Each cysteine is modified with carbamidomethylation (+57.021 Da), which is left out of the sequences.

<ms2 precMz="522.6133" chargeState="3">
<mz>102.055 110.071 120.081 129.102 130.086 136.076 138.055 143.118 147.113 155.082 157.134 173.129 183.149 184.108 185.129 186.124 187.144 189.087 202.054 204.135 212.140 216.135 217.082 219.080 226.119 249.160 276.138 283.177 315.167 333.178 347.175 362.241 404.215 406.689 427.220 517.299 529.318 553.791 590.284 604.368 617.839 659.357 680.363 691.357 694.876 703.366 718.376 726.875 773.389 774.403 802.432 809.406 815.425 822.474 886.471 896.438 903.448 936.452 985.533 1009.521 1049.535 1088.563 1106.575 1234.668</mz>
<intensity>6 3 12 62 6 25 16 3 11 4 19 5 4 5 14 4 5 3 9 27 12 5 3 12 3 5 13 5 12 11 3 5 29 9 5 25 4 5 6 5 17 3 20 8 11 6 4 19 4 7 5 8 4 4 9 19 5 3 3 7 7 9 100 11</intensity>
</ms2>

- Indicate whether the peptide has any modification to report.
  Yes. The peptide carries the following: oxidation on M3.

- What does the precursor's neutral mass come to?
  Mass (neutral) 1564.818 Da, computed as (m/z − 1.00728) × 3.

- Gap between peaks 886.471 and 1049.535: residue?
  A difference of 163.064 is observed; it matches tyrosine (Y), residue mass 163.063.

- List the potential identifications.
  IAM(+15.99)KPLSEYLAEGK (confidence 99%)

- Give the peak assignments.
  imm(E) (102.055), y1-H2O (129.102), y1-NH3 (130.086), imm(Y) (136.076), y1 (147.113), a2 (157.134), b2 (185.129), y2-H2O (186.124), internal-SE-CO (189.087), y2 (204.135), internal-SE (217.082), internal-AM(+15.99) (219.080), internal-M(+15.99)K (276.138), y3-H2O (315.167), y3 (333.178), internal-AM(+15.99)K (347.175), y4 (404.215), internal-PLSE (427.220), y5 (517.299), y10^2+ (553.791), internal-PLSEY (590.284), y11^2+ (617.839), y12-CH4SO^2+ (659.357), y6 (680.363), y12^2+ (691.357), y13-CH4SO^2+ (694.876), internal-PLSEYL (703.366), y13^2+ (726.875), y7 (809.406), b8-CH4SO (822.474), b8 (886.471), y8 (896.438), b9-CH4SO (985.533), y9 (1009.521), b9 (1049.535), y10-H2O (1088.563), y10 (1106.575), y11 (1234.668)

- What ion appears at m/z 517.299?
  m/z 517.299 is assigned as y5, that is, the last 5 residues (LAEGK), charge 1+.